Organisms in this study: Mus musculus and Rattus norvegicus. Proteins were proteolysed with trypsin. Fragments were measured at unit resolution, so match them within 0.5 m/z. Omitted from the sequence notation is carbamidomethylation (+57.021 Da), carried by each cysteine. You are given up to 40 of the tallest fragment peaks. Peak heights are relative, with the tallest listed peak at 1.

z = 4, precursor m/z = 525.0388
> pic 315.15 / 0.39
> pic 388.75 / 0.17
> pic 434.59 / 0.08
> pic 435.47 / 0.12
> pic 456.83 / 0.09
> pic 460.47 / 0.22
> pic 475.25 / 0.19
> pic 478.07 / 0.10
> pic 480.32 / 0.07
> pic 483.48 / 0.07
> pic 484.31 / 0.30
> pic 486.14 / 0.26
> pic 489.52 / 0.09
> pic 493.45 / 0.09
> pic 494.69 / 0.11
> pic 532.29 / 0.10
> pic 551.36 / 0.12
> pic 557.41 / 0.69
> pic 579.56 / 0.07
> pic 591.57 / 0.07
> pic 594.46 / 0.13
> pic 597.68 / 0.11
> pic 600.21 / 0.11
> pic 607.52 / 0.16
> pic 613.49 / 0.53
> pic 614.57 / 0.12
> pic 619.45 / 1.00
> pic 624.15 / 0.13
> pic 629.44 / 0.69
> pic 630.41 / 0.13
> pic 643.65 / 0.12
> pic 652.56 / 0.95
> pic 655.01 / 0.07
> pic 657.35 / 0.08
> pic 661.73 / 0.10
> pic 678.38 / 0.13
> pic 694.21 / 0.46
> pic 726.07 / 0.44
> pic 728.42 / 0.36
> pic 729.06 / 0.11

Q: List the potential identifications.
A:
* QLGETLTELKAHFPGLQSK (0.99)

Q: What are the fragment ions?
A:
619.45: y17^3+
652.56: b12-18^2+
629.44: y6
613.49: y11^2+
726.07: b13-18^2+
315.15: y6^2+
728.42: y13^2+
486.14: y13^3+
475.25: y4
388.75: y7^2+
630.41: y6 isotope
678.38: y12^2+
532.29: y5
661.73: b12^2+
657.35: y18^3+
579.56: b16^3+

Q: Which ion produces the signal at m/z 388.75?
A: m/z 388.75: y7^2+, the last 7 residues (FPGLQSK), charge 2+.